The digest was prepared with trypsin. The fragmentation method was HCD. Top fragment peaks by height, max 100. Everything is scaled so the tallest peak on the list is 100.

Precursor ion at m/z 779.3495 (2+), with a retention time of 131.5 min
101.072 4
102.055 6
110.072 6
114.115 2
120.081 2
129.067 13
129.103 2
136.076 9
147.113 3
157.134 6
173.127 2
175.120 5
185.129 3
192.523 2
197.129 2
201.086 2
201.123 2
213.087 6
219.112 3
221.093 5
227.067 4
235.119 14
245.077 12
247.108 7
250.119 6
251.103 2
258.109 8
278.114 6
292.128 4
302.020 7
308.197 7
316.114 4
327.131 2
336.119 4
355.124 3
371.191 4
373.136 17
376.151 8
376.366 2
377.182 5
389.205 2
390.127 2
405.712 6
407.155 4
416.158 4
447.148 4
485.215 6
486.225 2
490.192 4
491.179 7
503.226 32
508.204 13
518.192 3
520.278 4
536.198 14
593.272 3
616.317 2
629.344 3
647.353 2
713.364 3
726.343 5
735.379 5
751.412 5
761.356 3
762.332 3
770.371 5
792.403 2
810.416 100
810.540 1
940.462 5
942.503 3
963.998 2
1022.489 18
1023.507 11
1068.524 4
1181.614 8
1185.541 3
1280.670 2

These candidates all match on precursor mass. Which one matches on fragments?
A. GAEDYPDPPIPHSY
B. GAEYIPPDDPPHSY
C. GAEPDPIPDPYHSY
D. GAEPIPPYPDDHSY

A, namely GAEDYPDPPIPHSY.

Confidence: 0.99
Interpreted peaks: 503.226 y4, 616.317 y5, 713.364 y6, 810.416 y7, 405.712 y7^2+, 1022.489 y9, 129.067 b2, 258.109 b3, 373.136 b4, 536.198 b5, 251.103 y2-18, 485.215 y4-18, 792.403 y7-18, 355.124 b4-18, 518.192 b5-18, 101.072 a2, 508.204 a5, 201.086 int(AE), 213.087 int(PD), 227.067 int(ED-18), 235.119 int(PH), 245.077 int(ED), 308.197 int(PPI), 316.114 int(AED), 376.151 int(DYP), 491.179 int(DYPD), 520.278 int(PDPPI), 629.344 int(PPIPHS), 102.055 imm. E, 110.072 imm. H, 136.076 imm. Y